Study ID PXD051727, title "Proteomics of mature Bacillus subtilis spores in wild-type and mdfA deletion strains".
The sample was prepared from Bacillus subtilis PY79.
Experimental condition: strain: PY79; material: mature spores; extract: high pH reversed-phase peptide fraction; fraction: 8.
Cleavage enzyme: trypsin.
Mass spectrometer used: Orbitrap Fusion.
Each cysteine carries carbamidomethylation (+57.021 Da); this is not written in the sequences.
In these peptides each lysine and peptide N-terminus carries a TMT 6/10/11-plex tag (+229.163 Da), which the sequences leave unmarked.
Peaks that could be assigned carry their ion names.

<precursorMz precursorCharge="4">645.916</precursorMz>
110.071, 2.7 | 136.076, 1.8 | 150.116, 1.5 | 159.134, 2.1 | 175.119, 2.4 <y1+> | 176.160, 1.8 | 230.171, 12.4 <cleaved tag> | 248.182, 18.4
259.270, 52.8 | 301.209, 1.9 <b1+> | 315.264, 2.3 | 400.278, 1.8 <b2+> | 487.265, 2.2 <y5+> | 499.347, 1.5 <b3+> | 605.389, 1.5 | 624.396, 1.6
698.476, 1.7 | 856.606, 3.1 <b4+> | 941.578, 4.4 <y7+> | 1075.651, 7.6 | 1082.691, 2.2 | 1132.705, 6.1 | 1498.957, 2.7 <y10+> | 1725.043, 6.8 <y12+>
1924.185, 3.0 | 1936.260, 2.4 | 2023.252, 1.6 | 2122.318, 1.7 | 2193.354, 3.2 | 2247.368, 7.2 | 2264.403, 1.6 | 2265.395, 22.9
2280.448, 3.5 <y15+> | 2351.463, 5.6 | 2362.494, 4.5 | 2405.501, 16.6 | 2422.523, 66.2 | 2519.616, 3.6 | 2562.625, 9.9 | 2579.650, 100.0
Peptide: AVVKPELSKPKPGTGR
Chance of being right: 90%
Calculated mass: 2579.6298 Da | Share of listed intensity explained: 11% | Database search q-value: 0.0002 | From protein: Protein-glutamate methylesterase/protein-glutamine glutaminase (cheB, Q05522) | Species: Bacillus subtilis | Neutral mass: 2579.635 Da | Residues whose order the peaks leave open: P5-E6, L7-K9, P10-K11, P12-G15